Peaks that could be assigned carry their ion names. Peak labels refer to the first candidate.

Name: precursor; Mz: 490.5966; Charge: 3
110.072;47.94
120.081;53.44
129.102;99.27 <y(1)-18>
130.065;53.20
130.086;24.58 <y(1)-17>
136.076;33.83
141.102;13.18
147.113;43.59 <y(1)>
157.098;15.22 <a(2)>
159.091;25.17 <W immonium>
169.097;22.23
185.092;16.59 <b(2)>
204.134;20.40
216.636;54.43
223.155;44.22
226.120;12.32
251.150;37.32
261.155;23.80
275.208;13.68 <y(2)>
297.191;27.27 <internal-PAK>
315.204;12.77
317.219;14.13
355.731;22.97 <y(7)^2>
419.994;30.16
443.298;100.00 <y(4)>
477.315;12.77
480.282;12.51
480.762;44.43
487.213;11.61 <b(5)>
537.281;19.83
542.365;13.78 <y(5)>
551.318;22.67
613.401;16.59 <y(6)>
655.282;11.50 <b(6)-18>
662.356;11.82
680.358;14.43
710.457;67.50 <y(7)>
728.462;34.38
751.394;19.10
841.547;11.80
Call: SPSTNWSPAVPAKK (confidence 99%)
Mods: none; Monoisotopic mass: 1468.7674 Da; Error: +0.4 ppm; Intensity explained: 43%; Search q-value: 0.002; Source protein: Serine/arginine repetitive matrix protein 1 (Srrm1, Q52KI8); Protein positions: 816-829; Taxon: Mus musculus

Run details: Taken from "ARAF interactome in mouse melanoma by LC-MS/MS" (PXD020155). In terms of species, the sample is from Mus musculus. Protein cleavage by trypsin. The instrument was Q Exactive HF-X, and the fragmentation method was HCD.